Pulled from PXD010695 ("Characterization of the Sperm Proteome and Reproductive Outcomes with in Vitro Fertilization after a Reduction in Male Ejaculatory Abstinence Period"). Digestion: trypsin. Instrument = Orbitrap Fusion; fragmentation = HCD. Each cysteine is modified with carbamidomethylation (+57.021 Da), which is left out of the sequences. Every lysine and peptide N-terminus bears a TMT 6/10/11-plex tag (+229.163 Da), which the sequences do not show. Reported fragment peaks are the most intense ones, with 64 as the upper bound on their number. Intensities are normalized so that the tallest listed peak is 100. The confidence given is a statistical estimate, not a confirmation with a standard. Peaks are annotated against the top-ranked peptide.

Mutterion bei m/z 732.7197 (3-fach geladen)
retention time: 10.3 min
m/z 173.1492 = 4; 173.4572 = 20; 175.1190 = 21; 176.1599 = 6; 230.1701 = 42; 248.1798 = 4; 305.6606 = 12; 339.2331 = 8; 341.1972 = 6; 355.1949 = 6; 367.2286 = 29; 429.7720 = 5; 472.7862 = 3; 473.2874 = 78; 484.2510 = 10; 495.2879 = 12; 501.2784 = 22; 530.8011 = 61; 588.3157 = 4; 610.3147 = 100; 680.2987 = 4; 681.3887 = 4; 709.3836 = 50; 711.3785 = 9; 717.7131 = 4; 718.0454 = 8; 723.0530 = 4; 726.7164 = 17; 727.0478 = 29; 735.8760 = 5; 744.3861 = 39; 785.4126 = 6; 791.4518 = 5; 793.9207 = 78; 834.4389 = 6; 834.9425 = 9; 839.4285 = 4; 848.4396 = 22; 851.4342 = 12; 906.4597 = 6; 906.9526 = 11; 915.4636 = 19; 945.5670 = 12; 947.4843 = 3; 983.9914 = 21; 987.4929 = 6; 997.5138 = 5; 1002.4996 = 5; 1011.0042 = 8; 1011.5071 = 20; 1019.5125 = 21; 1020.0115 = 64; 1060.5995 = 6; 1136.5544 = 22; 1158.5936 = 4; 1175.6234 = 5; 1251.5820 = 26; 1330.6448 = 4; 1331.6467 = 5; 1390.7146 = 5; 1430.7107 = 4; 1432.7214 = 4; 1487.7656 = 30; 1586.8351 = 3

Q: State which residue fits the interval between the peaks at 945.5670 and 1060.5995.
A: Peak-to-peak difference 115.0325; matches aspartate (D), residue mass 115.0269.

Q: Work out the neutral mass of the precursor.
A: It comes to 2195.137 Da, via (m/z − 1.00728) × 3.

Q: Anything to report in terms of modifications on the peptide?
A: No.

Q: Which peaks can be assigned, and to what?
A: b3 610.3147, y6++ 473.2874, y12++ 793.9207, y7++ 530.8011, b4 709.3836, cleaved tag 230.1701, y11++ 744.3861, y11 1487.7656, precursor-NH3+++ 727.0478, b1 367.2286, b9 1251.5820, y4 501.2784, b11++ 848.4396, b8 1136.5544, y1 175.1190, y14++ 915.4636, precursor-H2O+++ 726.7164, y6 945.5670, b3++ 305.6606, b2 495.2879, y13++ 851.4342, y14-NH3++ 906.9526, y4-NH3 484.2510, a1 339.2331, y7 1060.5995, y12-NH3++ 785.4126, b4++ 355.1949, y14-H2O++ 906.4597, y8 1175.6234, y10 1390.7146, y11-NH3++ 735.8760, y5++ 429.7720, a4 681.3887, b11-H2O++ 839.4285, y8-NH3 1158.5936, y8++ 588.3157, b13++ 947.4843, y12 1586.8351

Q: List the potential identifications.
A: HQDVPSQDDSKPTQR (confident)